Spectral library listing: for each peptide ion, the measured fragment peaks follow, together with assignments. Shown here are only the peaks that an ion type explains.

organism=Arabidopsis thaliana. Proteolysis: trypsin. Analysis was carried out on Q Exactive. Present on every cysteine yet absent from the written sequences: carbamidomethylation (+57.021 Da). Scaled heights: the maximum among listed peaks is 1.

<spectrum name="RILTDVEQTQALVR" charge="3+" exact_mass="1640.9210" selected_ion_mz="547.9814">
<productMz>955.528 944.509 827.461 815.480 799.471 798.450 698.424 687.420 599.353 586.368 569.342 528.789 458.311 399.239 387.270 274.189 175.120</productMz>
<y>0.08 0.06 0.31 0.21 0.11 0.09 0.54 0.46 1.00 0.33 0.06 0.08 0.29 0.08 0.11 0.12 0.23</y>
<ann>"b(8)" "y(8)" "b(7)" "y(7)" "a(7)" "y(7)-17" "b(6)" "y(6)" "b(5)" "y(5)" "y(5)-17" "b(9)^2" "y(4)" "y(7)-18^2" "y(3)" "y(2)" "y(1)"</ann>
</spectrum>
Confidence in the match: 99%

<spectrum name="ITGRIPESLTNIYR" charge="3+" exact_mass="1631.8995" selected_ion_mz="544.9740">
<productMz>1092.572 866.477 854.470 836.460 779.443 767.447 760.416 751.914 751.411 709.894 701.382 666.358 583.314 565.311 451.267 428.264 338.182 321.156 227.102 215.139 187.144 175.119 136.076</productMz>
<y>0.10 0.17 0.20 0.14 0.07 0.11 1.00 0.22 0.21 0.57 0.08 0.64 0.11 0.33 0.10 0.07 0.15 0.09 0.07 0.18 0.25 0.23 0.11</y>
<ann>"y(9)" "y(7)" "b(8)" "b(8)-18" "y(6)" "b(7)" "y(13)^2" "y(13)-18^2 13C" "y(13)-18^2" "y(12)^2" "y(12)-17^2" "y(5)" "b(11)-17^2" "y(4)" "y(3)" "b(4)" "y(2)" "y(2)-17" "int(PE)" "b(2)" "a(2)" "y(1)" "Imm-Y"</ann>
</spectrum>
Confidence in the match: 99%

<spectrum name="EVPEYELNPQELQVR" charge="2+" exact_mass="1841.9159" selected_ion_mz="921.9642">
<productMz>1388.731 1225.648 1096.615 983.532 869.484 807.908 632.292 519.211 390.167 175.121</productMz>
<y>0.21 0.26 0.39 0.48 1.00 0.20 0.20 0.32 0.25 0.13</y>
<ann>"y(11)" "y(10)" "y(9)" "y(8)" "y(7)" "y(13)^2" "int(PEYEL)" "int(PEYE)" "int(PEY)" "y(1)"</ann>
</spectrum>
Confidence in the match: 99%

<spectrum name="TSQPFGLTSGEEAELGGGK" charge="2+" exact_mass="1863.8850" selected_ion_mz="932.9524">
<productMz>1548.760 1451.693 1304.635 1247.631 1134.527 1033.479 946.449 889.427 829.904 774.884 760.387 631.346 431.262 415.236 318.178 302.151 299.135 261.159 245.130 217.135 204.135 171.076 129.103</productMz>
<y>0.99 0.18 0.74 0.21 1.00 0.56 0.48 0.11 0.29 0.87 0.24 0.17 0.29 0.12 0.37 0.30 0.09 0.11 0.16 0.34 0.13 0.11 0.22</y>
<ann>"y(16)" "y(15)" "y(14)" "y(13)" "y(12)" "y(11)" "y(10)" "y(9)" "y(17)-18^2" "y(16)^2" "y(8)" "y(7)" "y(5)" "int(PFGL)" "y(4)" "int(PFG)" "b(3)-18" "y(3)" "int(PF)" "int(PF-28)" "y(2)" "b(2)-18" "y(1)-18"</ann>
</spectrum>
Confidence in the match: 99%

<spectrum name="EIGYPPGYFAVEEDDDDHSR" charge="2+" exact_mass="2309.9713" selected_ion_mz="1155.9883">
<productMz>1848.796 1751.721 1434.580 1287.515 1117.400 988.365 924.891 916.385 915.878 876.368 859.311 744.295 633.301 629.266 514.241 415.197 399.213 300.156 282.145 243.135 225.123 215.140</productMz>
<y>0.22 0.16 0.08 0.11 0.06 0.07 1.00 0.07 0.05 0.05 0.04 0.05 0.04 0.04 0.08 0.07 0.17 0.09 0.07 0.04 0.06 0.04</y>
<ann>"y(16)" "y(15)" "y(12)" "y(11)" "y(9)" "y(8)" "y(16)^2" "y(16)-17^2" "y(16)-18^2" "y(15)^2" "y(7)" "y(6)" "int(PPGYFA)" "y(5)" "y(4)" "int(GYPP)" "y(3)" "b(3)" "b(3)-18" "b(2)" "b(2)-18" "a(2)"</ann>
</spectrum>
Confidence in the match: 99%